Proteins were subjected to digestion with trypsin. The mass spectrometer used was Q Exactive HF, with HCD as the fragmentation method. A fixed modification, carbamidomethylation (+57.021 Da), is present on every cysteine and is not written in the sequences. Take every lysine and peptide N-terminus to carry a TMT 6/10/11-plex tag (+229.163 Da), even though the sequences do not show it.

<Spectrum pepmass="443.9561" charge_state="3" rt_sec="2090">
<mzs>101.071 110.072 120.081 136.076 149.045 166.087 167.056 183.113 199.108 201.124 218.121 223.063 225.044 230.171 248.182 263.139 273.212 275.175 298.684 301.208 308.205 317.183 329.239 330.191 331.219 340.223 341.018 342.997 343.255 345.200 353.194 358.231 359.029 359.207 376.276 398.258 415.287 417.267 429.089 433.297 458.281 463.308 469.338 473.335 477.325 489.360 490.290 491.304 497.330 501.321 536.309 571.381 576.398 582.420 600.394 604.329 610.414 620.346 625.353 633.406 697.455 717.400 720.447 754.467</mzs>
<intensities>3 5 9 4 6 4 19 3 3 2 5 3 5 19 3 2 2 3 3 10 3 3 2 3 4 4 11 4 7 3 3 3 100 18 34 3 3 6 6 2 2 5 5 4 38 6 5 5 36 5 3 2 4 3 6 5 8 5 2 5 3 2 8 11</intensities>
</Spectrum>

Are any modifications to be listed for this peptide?
No reportable modification.

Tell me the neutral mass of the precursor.
The value is 1328.846 Da, the product of (m/z − 1.00728) and 3.

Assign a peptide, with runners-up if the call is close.
1) APVISGVTK - 99%

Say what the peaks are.
230.171 = intact tag; 273.212 = a1; 301.208 = b1; 308.205 = y4-H2O^2; 376.276 = y1; 398.258 = b2; 417.267 = y6^2; 469.338 = a3; 477.325 = y2; 497.330 = b3; 576.398 = y3; 582.420 = a4; 610.414 = b4; 720.447 = y5; 754.467 = b6

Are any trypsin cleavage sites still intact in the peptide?
There are none.

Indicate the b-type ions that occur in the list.
b1, b2, b3, b4 and b6.

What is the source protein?
Tubulin polymerization-promoting protein (Tppp, D3ZQL7), residues 147 to 155.

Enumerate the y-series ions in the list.
y1, y2, y3, y5 and y6.